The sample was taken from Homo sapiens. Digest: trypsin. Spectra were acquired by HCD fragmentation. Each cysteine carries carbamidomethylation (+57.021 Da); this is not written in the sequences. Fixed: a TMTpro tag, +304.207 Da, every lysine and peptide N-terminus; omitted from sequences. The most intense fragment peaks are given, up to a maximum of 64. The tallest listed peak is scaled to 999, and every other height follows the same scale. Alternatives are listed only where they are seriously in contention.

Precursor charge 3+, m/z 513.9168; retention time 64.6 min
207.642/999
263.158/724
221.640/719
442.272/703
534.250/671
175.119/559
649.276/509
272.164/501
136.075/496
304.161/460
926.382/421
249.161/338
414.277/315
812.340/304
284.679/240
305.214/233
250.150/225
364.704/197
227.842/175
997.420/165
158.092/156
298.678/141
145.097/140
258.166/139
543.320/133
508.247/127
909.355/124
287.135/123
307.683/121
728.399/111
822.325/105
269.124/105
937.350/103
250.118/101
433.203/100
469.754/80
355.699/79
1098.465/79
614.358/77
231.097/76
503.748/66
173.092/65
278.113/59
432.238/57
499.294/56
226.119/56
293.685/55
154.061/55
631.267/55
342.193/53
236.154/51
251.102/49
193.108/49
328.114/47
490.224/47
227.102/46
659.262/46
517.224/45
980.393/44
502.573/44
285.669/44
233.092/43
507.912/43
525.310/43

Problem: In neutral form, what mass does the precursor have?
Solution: Taking the proton mass 1.00728 off the m/z and then multiplying by 3 gives 1538.729 Da.

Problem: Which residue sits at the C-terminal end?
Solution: Arginine, R.

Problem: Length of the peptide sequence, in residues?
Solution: Number of residues: 10.

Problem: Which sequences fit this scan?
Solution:
#1 HTANYDTEER (99%)

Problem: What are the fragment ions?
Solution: 263.16 b2-H2O^2+; 221.64 b1^2+; 442.27 b1; 534.25 y4; 175.12 y1; 649.28 y5; 272.16 b2^2+; 136.08 immonium Y; 304.16 y2; 926.38 y7; 414.28 a1; 812.34 y6; 305.21 whole tag; 364.70 b4^2+; 997.42 y8; 158.09 y1-NH3; 298.68 b3-H2O^2+; 145.10 int(TA-CO); 543.32 b2; 909.36 y7-NH3; 287.14 y2-NH3; 307.68 b3^2+; 728.40 b4; 250.12 int(NY-CO); 433.20 y3; 355.70 b4-H2O^2+; 1098.47 y9; 614.36 b3; 231.10 int(TE); 503.75 b6^2+; 173.09 int(TA); 278.11 int(NY); 631.27 y5-H2O; 517.22 y4-NH3; 980.39 y8-NH3; 507.91 precursor-H2O^3+; 525.31 b2-H2O

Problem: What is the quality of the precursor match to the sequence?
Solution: The computed m/z is 513.9168; the error is therefore 0.0 ppm.

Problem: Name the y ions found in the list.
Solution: y1, y2, y3, y4, y5, y6, y7, y8 and y9.

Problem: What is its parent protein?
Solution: Protein SCAF11 (SCAF11, Q99590), residues 460 to 469.